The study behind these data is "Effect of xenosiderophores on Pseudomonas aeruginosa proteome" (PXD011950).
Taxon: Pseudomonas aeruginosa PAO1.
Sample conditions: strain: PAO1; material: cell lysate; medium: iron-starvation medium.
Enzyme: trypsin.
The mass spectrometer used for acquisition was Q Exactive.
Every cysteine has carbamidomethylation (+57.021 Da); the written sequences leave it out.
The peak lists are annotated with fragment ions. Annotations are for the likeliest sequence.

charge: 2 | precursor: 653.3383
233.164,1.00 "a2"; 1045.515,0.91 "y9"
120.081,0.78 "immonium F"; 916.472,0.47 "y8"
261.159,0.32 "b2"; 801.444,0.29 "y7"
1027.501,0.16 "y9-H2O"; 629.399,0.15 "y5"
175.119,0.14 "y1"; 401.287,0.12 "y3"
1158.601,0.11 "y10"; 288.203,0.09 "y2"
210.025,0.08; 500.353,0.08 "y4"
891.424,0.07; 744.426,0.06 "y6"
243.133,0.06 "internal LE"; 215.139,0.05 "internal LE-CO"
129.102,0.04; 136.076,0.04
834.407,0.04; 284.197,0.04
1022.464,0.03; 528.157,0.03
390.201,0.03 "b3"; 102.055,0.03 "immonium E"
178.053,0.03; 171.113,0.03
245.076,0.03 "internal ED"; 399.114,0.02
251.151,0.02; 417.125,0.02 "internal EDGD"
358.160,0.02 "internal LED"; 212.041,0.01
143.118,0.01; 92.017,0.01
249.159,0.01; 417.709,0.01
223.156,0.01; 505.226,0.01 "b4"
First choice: FLEDGDEVILR [very high]
Modifications: none
Formula: C58H92N14O20
Monoisotopic mass: 1304.6612 Da
Intensity explained: 90%
Cleavages seen: 10 of 10
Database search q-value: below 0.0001
Protein match: fumarylacetoacetase (fahA, Q9I2A2)
Location: 393-403
Protein's organism: Pseudomonas aeruginosa
Order not fixed by the main ion series: none